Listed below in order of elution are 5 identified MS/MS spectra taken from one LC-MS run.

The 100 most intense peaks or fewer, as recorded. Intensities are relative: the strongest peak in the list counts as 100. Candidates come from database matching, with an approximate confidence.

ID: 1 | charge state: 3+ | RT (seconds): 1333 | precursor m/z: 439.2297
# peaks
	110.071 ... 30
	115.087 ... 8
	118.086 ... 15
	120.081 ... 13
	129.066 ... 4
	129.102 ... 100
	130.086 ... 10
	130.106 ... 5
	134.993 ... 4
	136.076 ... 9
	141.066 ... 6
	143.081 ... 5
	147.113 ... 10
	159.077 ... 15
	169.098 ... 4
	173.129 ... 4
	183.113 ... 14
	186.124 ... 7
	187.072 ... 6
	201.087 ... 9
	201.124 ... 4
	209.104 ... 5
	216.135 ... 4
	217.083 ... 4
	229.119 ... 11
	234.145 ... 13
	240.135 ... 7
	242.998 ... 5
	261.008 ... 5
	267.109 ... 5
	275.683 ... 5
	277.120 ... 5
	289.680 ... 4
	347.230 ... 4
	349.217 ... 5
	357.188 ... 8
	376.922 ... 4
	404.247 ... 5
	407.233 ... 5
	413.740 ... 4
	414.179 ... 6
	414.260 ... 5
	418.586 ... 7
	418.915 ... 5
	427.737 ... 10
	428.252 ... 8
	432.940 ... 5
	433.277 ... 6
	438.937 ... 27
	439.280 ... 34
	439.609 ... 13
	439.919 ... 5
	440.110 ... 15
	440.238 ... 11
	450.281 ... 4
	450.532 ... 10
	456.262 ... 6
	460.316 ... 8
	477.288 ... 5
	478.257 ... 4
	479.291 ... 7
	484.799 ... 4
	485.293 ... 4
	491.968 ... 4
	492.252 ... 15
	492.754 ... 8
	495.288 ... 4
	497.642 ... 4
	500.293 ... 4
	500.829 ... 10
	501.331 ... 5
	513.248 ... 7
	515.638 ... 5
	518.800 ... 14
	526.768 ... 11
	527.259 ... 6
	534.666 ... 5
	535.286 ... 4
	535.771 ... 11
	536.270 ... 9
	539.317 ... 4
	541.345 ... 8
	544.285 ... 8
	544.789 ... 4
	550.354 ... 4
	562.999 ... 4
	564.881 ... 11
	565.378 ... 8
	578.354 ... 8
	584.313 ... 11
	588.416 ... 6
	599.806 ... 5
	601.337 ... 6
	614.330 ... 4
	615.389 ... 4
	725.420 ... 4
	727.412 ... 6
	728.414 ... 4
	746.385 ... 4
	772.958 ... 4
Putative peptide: KRGHVFEESQV - firm
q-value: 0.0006
From protein: Elongation factor 2 (EEF2, P13639)
Order taken from the database: K1-H4
Annotation:
ion	m/z
immonium H	110.071
y1	118.086
immonium F	120.081
y2-NH3	229.119
b5^2	289.680
b7^2	427.737
b4	479.291
b8^2	492.252
b8^2+i	492.754
internal HVFE	513.248
b9-H2O^2	526.768
b9-NH3^2	527.259
b9^2	535.771
b9^2+i	536.270
a5	550.354
b5	578.354
b10^2	599.806
b6	725.420

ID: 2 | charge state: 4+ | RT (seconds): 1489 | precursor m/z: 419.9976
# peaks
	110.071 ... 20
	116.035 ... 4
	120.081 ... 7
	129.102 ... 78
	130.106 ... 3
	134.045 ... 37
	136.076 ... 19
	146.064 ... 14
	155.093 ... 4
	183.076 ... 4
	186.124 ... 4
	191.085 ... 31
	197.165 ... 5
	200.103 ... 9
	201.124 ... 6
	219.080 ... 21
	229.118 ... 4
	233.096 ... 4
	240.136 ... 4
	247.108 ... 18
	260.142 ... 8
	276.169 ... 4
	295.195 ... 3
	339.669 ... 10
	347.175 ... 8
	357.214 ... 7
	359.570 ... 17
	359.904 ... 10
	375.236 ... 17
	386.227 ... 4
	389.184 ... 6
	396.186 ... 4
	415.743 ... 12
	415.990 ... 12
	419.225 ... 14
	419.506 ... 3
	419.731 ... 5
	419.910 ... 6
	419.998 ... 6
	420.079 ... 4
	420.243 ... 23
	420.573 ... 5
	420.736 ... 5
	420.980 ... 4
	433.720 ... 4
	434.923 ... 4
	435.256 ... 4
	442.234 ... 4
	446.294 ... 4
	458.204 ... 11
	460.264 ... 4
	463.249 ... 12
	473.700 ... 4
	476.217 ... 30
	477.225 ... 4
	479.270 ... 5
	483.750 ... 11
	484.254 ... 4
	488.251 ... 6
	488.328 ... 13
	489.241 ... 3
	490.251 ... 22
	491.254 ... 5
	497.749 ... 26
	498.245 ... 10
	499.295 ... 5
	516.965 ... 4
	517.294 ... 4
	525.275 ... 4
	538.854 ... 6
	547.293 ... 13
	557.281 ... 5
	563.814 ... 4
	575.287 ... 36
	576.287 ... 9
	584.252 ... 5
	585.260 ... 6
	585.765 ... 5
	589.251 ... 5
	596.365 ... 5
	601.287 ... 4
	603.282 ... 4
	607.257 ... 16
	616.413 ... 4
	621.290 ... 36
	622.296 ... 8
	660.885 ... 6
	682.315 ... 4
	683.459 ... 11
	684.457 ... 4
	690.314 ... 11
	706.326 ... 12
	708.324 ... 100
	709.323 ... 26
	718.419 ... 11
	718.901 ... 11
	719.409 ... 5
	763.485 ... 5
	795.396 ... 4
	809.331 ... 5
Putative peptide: KIDEDGKKFKIVRT - good
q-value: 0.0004
From protein: Eukaryotic translation initiation factor 3 subunit G (EIF3G, O75821)
Order taken from the database: G6-K7, R13-T14
Annotation:
ion	m/z
immonium F	120.081
y2	276.169
b3	357.214
y9^3	359.570
y9^3+i	359.904
y3	375.236
precursor-NH3^4	415.743
precursor-NH3^4+i	415.990
precursor^4	419.998
b11^3	434.923
b11^3+i	435.256
y7^2	446.294
y12^3	479.270
y4	488.328
y13^3	516.965
y9^2	538.854
b5-NH3	584.252
y10^2	596.365
b5	601.287
y5	616.413
y11^2	660.885
y6	763.485

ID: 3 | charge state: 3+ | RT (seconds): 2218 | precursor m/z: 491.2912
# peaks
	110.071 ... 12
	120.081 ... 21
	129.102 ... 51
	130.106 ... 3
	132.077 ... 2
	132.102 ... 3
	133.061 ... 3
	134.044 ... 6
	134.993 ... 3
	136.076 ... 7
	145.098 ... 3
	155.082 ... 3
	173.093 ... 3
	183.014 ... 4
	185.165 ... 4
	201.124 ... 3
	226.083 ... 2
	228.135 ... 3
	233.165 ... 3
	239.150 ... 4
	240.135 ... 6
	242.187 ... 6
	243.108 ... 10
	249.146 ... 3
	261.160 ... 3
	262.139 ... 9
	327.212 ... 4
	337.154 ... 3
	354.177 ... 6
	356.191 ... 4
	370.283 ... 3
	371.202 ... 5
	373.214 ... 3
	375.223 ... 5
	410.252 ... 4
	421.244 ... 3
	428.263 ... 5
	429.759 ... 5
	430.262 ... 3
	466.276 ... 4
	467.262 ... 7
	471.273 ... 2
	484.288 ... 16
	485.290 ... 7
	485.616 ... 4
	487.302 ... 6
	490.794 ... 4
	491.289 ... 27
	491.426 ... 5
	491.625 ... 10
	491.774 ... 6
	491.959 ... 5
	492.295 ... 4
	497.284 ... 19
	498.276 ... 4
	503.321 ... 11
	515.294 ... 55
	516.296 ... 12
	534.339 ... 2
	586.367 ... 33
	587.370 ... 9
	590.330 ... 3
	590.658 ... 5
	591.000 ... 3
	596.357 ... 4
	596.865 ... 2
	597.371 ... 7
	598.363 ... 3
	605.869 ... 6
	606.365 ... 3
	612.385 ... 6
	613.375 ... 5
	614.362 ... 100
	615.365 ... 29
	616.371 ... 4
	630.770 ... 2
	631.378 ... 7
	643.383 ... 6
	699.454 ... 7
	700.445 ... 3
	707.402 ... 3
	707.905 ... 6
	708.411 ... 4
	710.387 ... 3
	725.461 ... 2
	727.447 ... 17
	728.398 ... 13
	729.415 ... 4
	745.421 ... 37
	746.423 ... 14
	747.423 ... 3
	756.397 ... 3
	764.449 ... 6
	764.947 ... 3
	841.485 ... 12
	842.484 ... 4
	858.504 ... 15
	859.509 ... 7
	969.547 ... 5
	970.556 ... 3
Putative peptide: RGLTSVINQKLKD - firm
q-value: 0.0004
From protein: L-lactate dehydrogenase B chain (LDHB, P07195)
Order taken from the database: R1-L3
Annotation:
ion	m/z
y1	134.044
internal IN	228.135
internal KL	242.187
internal NQ	243.108
b5-H2O^2	249.146
y2	262.139
b3	327.212
internal INQ	356.191
internal KLK	370.283
internal NQK	371.202
y6^2	373.214
y3	375.223
b4-H2O	410.252
b8^2	421.244
b4	428.263
y7^2	429.759
y7^2+i	430.262
internal INQK	484.288
internal INQK+i	485.290
precursor-NH3^3	485.616
a5	487.302
precursor^3	491.289
precursor^3+i	491.625
precursor^3+2i	491.959
precursor^3+3i	492.295
b5-H2O	497.284
y4	503.321
b5	515.294
b5+i	516.296
a6	586.367
a6+i	587.370
b6-H2O	596.357
b11^2	605.869
b11^2+i	606.365
y5-H2O	613.375
b6	614.362
b6+i	615.365
b6+2i	616.371
y5	631.378
a7	699.454
b7	727.447
y6-NH3	728.398
y6	745.421
y6+i	746.423
y6+2i	747.423
b8	841.485
b8+i	842.484
y7	858.504
y7+i	859.509
b9	969.547
b9+i	970.556

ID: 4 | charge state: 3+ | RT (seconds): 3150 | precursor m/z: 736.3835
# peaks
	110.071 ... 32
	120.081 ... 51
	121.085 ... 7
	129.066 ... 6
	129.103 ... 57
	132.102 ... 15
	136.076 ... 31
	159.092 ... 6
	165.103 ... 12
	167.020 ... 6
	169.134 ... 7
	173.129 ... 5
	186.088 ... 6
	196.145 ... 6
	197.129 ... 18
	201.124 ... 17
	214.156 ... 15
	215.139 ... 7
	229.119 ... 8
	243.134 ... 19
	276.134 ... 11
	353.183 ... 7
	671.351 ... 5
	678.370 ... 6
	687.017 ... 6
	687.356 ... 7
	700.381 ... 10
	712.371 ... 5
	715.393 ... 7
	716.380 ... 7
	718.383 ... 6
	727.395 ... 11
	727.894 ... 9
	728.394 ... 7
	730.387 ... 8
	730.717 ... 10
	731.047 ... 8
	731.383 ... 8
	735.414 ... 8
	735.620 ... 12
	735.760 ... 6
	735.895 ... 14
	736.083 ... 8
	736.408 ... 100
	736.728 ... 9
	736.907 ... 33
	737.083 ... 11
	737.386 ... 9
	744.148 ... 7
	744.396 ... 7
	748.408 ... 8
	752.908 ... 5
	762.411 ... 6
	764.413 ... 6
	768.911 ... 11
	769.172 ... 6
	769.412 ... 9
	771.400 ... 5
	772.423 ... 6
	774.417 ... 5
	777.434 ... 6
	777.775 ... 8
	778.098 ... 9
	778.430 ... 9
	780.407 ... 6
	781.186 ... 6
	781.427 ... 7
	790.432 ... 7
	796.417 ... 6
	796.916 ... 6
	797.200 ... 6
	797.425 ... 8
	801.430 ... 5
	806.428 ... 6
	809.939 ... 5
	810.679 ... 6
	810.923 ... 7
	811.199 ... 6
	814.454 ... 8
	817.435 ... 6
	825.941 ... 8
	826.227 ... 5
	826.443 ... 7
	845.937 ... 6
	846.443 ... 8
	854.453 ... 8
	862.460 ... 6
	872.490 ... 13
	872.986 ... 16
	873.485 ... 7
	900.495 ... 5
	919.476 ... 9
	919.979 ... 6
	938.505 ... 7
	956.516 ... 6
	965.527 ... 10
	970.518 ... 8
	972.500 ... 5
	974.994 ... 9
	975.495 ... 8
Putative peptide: QIQFGPHNEQKHKAGFLDL - firm
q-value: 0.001
From protein: Talin-1 (TLN1, Q9Y490)
Order taken from the database: Q1-Q3, N8-K11, H12-D18
Annotation:
ion	m/z
immonium H	110.071
immonium F	120.081
immonium F+i	121.085
y1	132.102
a2	214.156
y2-H2O	229.119
internal AGF	276.134
b3-NH3	353.183
b6	671.351
y12^2	700.381
precursor-H2O^3	730.387
precursor-H2O^3+i	730.717
precursor-H2O^3+2i	731.047
precursor-H2O^3+3i	731.383
y13^2	768.911
y13^2+i	769.412
y14^2	817.435
y15^2	845.937
y15^2+i	846.443
y8	900.495
y16^2	919.476
y16^2+i	919.979
b17-NH3^2	972.500
y17-NH3^2	974.994
y17-NH3^2+i	975.495

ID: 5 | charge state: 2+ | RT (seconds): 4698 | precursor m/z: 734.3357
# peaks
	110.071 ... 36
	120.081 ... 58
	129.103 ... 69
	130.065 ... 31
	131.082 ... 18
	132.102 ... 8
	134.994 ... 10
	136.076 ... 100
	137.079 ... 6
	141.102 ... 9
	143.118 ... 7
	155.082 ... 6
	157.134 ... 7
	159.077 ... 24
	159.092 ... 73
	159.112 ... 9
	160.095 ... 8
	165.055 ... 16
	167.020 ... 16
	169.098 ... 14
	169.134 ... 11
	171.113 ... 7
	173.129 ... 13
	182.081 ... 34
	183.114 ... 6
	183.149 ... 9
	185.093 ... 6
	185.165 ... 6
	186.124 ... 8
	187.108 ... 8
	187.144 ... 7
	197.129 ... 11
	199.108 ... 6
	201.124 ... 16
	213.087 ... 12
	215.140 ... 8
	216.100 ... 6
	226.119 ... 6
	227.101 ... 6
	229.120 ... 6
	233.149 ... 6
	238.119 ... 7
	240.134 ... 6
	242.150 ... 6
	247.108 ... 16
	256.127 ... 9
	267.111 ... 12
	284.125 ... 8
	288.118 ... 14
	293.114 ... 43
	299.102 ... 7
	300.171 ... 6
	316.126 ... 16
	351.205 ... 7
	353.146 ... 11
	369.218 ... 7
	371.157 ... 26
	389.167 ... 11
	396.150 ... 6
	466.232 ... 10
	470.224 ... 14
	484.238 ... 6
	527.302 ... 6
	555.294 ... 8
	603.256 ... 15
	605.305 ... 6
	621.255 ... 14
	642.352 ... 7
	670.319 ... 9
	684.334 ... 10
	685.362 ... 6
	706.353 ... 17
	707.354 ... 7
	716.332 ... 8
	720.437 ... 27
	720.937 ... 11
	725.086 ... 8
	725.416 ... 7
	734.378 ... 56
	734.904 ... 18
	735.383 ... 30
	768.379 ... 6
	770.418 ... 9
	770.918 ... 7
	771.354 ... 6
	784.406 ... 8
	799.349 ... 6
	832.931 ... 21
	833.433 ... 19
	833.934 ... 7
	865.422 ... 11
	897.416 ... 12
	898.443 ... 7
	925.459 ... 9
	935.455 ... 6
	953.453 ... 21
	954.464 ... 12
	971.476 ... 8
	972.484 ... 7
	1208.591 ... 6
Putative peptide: SAETVDPASLWEY - firm
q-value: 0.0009
From protein: Fascin (FSCN1, Q16658)
Order taken from the database: S1-A2, V5-D6, P7-A8, S9-L10, W11-E12
Annotation:
ion	m/z
a2	131.082
immonium Y	136.076
immonium Y+i	137.079
b2	159.077
immonium W	159.092
immonium W+i	160.095
y1	182.081
internal DPA	284.125
b3	288.118
y2-H2O	293.114
b4-H2O	371.157
b4	389.167
b5-H2O	470.224
internal PASLW	555.294
b6	603.256
internal PASLWE	684.334
b8	771.354
y7	865.422
b10-H2O	953.453
b10-H2O+i	954.464
b10	971.476
b10+i	972.484

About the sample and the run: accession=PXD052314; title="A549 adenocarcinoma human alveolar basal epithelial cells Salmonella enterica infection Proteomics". Species listed for the study: Escherichia coli and Homo sapiens. The study asks whether proteasome-derived peptides act as antimicrobial defense peptides and how proteasome composition changes during bacterial infection. A549 lung epithelial cells were infected with Salmonella enterica for 1 or 4 hours in triplicate and analysed by whole-cell shotgun proteomics, peptidomics of proteasome-derived peptides (MAPP) and proteasome pull-down proteomics. Sample conditions: strain: A549; material: cells. The peptides were not produced by a protease digestion step. Which instrument and fragmentation? Orbitrap Exploris 480 and HCD.